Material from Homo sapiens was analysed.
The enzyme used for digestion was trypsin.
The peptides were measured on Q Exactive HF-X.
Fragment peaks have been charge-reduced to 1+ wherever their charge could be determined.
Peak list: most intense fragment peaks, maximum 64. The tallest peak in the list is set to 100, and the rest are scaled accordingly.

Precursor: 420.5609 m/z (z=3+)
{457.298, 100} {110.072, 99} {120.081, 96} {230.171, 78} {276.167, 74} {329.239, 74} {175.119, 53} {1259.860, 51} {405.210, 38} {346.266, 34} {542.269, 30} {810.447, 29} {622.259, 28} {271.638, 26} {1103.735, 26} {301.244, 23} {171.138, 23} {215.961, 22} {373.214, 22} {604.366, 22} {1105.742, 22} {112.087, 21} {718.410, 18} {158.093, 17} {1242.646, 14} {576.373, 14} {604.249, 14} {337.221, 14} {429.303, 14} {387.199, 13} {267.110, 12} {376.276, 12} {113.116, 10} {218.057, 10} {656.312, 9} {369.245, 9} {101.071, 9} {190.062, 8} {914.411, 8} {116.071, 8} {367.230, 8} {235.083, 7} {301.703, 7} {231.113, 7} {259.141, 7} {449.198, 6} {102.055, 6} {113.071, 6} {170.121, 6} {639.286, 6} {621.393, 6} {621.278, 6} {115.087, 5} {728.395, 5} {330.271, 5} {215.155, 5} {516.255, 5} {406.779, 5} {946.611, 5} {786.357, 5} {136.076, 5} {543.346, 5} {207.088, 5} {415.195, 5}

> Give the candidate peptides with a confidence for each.
(+229.16)-VQFNHETR
Conf.: 99%

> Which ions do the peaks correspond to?
ion	m/z
imm. Q	101.071
imm. E	102.055
imm. H	110.072
imm. R-NH3	112.087
imm. F	120.081
y1-NH3	158.093
y1	175.119
whole tag	230.171
y2-NH3	259.141
internal HE	267.110
y4 2+	271.638
y2	276.167
a1	301.244
b1	329.239
y3-H2O	387.199
y3	405.210
a2	429.303
b2	457.298
y4	542.269
a3	576.373
b3	604.366
y5-NH3	639.286
y5	656.312
b4	718.410
y6-NH3	786.357
y7-NH3	914.411